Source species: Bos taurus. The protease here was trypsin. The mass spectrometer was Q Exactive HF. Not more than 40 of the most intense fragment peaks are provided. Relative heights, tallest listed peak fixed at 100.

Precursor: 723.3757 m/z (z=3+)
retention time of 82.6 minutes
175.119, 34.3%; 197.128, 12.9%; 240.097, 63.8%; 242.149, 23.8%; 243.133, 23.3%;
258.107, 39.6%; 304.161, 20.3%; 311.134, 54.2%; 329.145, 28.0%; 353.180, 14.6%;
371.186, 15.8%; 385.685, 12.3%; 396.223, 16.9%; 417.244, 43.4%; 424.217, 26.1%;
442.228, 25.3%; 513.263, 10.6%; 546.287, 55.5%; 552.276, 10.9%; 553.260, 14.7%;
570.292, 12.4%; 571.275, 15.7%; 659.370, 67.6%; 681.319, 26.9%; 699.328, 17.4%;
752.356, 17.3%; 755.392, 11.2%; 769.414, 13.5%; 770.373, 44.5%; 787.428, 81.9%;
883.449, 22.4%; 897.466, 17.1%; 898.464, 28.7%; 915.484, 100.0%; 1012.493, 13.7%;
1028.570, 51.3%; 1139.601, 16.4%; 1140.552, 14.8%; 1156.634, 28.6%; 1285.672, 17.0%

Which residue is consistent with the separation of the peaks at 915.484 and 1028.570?
gap=113.086; residue=leucine or isoleucine (L/I); residue mass=113.084

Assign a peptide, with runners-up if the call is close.
EQALQEALEQLQQLELER
Confidence: 0.99

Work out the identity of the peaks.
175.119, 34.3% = y1; 197.128, 12.9% = ?; 240.097, 63.8% = b2-18; 242.149, 23.8% = int. LQ; 243.133, 23.3% = int. LE;
258.107, 39.6% = b2; 304.161, 20.3% = y2; 311.134, 54.2% = b3-18; 329.145, 28.0% = b3; 353.180, 14.6% = ?;
371.186, 15.8% = ?; 385.685, 12.3% = ?; 396.223, 16.9% = ?; 417.244, 43.4% = y3; 424.217, 26.1% = b4-18;
442.228, 25.3% = b4; 513.263, 10.6% = ?; 546.287, 55.5% = y4; 552.276, 10.9% = b5-18; 553.260, 14.7% = b5-17;
570.292, 12.4% = b5; 571.275, 15.7% = ?; 659.370, 67.6% = y5; 681.319, 26.9% = b6-18; 699.328, 17.4% = b6;
752.356, 17.3% = b7-18; 755.392, 11.2% = ?; 769.414, 13.5% = y6-18; 770.373, 44.5% = ?; 787.428, 81.9% = y6;
883.449, 22.4% = b8; 897.466, 17.1% = ?; 898.464, 28.7% = y7-17; 915.484, 100.0% = y7; 1012.493, 13.7% = b9;
1028.570, 51.3% = y8; 1139.601, 16.4% = y9-17; 1140.552, 14.8% = b10; 1156.634, 28.6% = y9; 1285.672, 17.0% = y10